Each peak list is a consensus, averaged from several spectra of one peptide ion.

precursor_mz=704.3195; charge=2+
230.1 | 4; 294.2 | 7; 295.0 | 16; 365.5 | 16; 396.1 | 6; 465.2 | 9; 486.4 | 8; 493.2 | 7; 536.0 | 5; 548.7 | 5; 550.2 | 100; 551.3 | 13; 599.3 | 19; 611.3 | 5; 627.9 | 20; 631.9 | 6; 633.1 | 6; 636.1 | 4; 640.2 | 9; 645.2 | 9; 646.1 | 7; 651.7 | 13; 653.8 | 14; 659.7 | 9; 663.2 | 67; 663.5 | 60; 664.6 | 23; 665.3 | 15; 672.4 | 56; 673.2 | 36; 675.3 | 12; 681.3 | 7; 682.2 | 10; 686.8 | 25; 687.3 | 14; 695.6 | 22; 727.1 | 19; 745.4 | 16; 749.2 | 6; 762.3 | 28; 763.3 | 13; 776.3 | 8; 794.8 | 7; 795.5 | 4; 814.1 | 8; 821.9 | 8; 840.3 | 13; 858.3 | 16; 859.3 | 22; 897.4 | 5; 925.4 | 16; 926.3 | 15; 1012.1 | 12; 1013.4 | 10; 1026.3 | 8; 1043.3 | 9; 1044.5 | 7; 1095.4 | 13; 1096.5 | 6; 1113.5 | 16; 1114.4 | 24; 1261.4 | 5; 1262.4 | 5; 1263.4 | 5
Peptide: M[Oxidation]M[Oxidation]TSYVIGQAM[Oxidation]K
Confidence in the match: almost certain, 99%
Also possible: none found
Explained intensity: 41%
Backbone bonds with an ion: 10 of 11
Organism: Escherichia coli
Fragment ions: 294.2 = y(2), 493.2 = y(4), 550.2 = y(5), 663.2 = y(6), 762.3 = y(7), 925.4 = y(8), 1113.5 = y(10), 295.0 = b(2), 396.1 = b(3), 858.3 = b(7), 1043.3 = b(9), 1114.4 = b(10), 1261.4 = b(11), 465.2 = b(4)-H2O, 840.3 = b(7)-H2O, 897.4 = b(8)-H2O, 1026.3 = b(9)-NH3, 745.4 = y(7)-NH3 or b(6), 551.3 = y(5) iso1, 763.3 = y(7) iso1, 1044.5 = b(9) iso1, 1262.4 = b(11) iso1

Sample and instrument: This sample is of Escherichia coli origin. Tandem mass spectra were obtained by CID. Fragment tolerance: 0.5 m/z.